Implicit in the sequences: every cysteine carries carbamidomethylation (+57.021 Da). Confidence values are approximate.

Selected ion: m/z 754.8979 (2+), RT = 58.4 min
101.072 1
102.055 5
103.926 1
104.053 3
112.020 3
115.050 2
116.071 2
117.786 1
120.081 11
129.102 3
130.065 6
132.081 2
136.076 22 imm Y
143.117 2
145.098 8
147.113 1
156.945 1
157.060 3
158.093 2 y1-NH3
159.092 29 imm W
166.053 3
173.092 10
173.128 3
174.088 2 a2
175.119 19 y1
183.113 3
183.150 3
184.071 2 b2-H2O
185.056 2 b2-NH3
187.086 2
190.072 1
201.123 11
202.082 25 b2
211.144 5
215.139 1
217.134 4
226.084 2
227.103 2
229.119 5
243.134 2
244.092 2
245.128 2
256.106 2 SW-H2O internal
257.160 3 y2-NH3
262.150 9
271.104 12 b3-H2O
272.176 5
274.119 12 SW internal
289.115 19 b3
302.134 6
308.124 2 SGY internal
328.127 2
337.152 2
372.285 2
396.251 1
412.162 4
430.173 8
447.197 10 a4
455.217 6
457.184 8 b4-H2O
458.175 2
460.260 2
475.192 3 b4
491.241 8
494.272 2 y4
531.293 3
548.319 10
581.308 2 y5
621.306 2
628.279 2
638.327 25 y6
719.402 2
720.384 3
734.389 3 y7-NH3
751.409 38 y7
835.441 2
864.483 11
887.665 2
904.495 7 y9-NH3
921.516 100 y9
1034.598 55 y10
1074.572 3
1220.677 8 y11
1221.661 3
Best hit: SNSWIGIIGSGYVR - 0.99
Modifications: none | Error: +1.9 ppm | Matched intensity: 66% | Bonds covered: 9 of 13 | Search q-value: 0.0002 | Observed mass: 1507.781 Da | Order not fixed by the main ion series: S1-N2, G6-I7, G11-V13

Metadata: Sample details: organism: Treponema pedis; material: cell pellet. The proteins had been digested by trypsin. Run on Q Exactive.